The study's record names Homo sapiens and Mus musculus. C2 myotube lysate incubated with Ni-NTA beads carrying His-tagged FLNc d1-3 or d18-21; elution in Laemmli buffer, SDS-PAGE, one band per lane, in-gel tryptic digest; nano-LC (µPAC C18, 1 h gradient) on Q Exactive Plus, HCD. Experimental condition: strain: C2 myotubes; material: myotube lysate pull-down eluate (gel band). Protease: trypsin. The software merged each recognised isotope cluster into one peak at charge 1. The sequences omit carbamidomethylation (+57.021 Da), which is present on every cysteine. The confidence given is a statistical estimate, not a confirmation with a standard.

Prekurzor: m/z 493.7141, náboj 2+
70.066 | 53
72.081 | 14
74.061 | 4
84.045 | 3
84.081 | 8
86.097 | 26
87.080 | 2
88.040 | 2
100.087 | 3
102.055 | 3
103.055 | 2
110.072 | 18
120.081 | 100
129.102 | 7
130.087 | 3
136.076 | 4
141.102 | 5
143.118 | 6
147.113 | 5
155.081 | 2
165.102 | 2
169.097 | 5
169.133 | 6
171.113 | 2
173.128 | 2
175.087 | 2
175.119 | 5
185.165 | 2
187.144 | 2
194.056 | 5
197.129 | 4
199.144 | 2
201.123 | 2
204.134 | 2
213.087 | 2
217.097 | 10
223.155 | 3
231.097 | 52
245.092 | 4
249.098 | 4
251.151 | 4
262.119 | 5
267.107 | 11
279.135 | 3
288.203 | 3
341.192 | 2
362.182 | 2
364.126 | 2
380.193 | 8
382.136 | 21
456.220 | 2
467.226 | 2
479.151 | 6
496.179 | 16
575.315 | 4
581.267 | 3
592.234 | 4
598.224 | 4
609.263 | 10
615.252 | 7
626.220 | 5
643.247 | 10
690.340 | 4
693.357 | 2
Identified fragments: nothing assigned
Likeliest peptide: no peptide assigned
Neutral mass: 985.414 Da